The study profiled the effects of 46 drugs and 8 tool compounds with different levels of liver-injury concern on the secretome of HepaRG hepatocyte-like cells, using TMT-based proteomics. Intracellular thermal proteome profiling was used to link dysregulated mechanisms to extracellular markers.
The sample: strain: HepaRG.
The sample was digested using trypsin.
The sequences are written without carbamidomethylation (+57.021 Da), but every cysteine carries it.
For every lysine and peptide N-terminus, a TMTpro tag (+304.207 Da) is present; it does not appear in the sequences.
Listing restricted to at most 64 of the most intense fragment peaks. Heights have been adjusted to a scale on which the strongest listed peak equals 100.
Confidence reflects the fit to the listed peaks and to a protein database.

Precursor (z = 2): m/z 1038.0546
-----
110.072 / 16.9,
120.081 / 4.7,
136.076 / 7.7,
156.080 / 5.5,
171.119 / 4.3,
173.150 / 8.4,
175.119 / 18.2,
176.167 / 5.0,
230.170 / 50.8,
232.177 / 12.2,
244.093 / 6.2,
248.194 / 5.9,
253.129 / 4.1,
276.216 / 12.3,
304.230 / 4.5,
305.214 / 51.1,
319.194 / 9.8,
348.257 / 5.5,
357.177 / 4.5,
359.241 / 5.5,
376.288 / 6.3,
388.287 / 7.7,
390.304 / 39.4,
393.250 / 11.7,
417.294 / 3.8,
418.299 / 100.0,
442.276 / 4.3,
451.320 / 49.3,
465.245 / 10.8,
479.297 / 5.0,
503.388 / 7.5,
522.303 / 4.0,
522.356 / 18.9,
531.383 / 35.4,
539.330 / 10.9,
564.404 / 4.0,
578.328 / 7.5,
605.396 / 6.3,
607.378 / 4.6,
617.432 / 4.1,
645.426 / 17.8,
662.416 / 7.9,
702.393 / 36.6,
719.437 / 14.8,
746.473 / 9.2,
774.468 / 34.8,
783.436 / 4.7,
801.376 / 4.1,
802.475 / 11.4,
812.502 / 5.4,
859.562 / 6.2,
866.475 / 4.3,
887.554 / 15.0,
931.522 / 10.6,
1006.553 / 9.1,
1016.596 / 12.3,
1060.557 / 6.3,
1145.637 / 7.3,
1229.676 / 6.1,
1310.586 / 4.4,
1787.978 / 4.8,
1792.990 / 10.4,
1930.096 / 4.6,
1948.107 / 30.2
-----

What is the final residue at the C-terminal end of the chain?
Lysine, i.e. K.

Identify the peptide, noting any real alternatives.
  LINEIEEM[+15.9949]GGM[+15.9949]AK (99%)

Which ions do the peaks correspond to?
451.32: y(1)+ | 522.36: y(2)+ | 783.44: y(5)+ | 418.30: b(1)+ | 531.38: b(2)+ | 645.43: b(3)+ | 774.47: b(4)+ | 887.55: b(5)+ | 1016.60: b(6)+ | 1145.64: b(7)+ | 605.40: y(3)-CH4SO+ | 662.42: y(4)-CH4SO+ | 719.44: y(5)-CH4SO+ | 866.48: y(6)-CH4SO+ | 390.30: a(1)+ | 503.39: a(2)+ | 617.43: a(3)+ | 746.47: a(4)+ | 859.56: a(5)+ | 244.09: int. NE | 357.18: int. INE | 305.21: intact tag

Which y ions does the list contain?
y1, y2 and y5.

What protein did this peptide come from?
Methylmalonyl-CoA mutase, mitochondrial (MMUT, P22033), residues 445 to 457.

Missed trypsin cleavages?
No.